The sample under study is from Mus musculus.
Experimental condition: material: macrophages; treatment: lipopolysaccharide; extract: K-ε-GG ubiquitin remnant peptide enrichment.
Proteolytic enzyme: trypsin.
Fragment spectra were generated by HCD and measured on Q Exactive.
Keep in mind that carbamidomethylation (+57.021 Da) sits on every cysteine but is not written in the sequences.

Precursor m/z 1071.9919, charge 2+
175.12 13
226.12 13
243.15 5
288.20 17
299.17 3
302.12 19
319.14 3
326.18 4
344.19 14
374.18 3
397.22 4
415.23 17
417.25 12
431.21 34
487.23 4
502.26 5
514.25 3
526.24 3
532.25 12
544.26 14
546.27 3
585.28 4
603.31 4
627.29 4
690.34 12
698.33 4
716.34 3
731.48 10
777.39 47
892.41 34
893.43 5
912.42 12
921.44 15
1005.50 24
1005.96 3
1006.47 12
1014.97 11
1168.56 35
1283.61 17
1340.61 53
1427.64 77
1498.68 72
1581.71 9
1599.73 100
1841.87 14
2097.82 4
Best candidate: [Acetyl]-AGMK[GG]TASGDYIDSSWELR
ID confidence: almost certain
Chemical formula: C91H139N25O33S; Theoretical neutral mass: 2141.9688 Da; Mass error: +0.2 ppm; Matched intensity: 87%; Bonds covered: 12 of 17; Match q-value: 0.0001; Taxon: Mus musculus; Neutral mass: 2141.969 Da; Stretches of unproven order: A1-M3, G8-D9, S13-W15
Assignments:
  175.12 y1
  288.20 y2
  302.12 b3
  326.18 int K[GG]T-H2O
  344.19 int K[GG]T
  397.22 int K[GG]TA-H2O
  415.23 int K[GG]TA
  417.25 y3
  431.21 int GMK[GG]
  502.26 int K[GG]TAS
  526.24 b4-H2O
  532.25 int GMK[GG]T
  544.26 b4
  546.27 int MK[GG]TA
  627.29 b5-H2O
  698.33 b6-H2O
  716.34 b6
  777.39 y6
  892.41 y7
  912.42 y15-H2O++
  921.44 y15++
  1005.50 y8
  1006.47 y17-H2O++
  1168.56 y9
  1340.61 y11
  1427.64 y12
  1498.68 y13
  1581.71 y14-H2O
  1599.73 y14
  1841.87 y15